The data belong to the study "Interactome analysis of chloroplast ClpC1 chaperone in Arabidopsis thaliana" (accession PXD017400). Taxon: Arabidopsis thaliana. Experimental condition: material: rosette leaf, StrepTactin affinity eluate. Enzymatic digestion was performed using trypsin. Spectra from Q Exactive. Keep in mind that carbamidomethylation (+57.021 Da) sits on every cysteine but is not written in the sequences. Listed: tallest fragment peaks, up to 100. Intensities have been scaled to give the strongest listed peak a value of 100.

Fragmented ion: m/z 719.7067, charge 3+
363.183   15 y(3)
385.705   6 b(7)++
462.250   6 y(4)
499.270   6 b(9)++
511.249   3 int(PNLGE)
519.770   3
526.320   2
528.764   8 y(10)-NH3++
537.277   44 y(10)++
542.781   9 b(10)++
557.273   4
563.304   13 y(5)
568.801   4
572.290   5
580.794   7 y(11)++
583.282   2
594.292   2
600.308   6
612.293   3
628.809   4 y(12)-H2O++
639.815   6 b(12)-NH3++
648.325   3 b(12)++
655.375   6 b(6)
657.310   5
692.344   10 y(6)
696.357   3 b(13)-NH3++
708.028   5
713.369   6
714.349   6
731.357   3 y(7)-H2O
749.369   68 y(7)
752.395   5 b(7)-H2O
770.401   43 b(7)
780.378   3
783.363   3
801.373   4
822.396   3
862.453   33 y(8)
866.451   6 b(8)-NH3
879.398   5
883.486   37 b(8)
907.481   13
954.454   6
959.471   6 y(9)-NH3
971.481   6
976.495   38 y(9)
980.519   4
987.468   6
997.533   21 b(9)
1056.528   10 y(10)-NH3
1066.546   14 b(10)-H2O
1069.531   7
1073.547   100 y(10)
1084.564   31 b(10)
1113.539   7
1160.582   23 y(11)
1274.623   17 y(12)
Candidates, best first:
1) IGIKNEDINSPNLGETVSEK, 99%
Modifications: none
Formula: C91H153N25O35
Calculated mass: 2156.0961 Da
Mass error: +1.0 ppm
Share of listed intensity explained: 83%
Backbone bonds with an ion: 12 of 19
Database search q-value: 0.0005
Neutral mass: 2156.098 Da